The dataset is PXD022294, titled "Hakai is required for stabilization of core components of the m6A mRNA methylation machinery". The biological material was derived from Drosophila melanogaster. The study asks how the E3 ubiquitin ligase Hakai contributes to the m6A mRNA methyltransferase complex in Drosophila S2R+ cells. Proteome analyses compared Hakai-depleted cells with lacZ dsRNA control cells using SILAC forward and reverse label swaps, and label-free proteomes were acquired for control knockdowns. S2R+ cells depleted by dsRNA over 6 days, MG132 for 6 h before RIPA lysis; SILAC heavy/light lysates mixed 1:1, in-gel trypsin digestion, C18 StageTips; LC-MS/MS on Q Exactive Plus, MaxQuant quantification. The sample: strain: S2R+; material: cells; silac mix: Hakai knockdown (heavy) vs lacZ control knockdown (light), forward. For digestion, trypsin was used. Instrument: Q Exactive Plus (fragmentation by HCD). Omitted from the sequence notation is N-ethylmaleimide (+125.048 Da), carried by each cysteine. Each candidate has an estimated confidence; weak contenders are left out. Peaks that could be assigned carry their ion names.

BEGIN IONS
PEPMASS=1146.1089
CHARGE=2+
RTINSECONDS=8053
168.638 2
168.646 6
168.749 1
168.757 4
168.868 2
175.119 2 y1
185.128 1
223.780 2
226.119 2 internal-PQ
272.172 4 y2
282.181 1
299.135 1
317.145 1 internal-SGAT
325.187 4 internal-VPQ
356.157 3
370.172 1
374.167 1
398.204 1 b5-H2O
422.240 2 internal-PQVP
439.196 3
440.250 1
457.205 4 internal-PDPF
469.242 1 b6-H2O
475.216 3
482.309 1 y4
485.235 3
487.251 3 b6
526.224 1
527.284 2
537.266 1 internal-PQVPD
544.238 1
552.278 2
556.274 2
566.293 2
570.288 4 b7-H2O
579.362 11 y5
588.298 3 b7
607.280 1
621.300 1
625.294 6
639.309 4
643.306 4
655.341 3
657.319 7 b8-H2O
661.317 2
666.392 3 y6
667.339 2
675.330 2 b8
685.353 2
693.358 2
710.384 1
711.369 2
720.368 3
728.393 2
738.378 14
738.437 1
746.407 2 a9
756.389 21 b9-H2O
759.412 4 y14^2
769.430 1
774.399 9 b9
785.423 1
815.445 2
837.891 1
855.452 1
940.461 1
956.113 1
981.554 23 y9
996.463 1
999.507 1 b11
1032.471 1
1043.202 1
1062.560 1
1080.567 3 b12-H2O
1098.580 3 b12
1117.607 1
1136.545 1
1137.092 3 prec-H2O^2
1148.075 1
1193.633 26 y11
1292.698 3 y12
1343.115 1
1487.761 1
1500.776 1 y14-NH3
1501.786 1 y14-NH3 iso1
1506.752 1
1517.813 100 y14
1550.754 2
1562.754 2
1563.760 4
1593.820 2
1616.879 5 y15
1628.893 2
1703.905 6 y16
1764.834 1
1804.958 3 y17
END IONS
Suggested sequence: LSASGATSVPQVPDPFASPPLPR, secure, 99%
Precursor error: +3.3 ppm
Matched intensity: 68%
Backbone bonds with an ion: 12 of 22
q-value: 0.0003
Precursor neutral mass: 2290.203 Da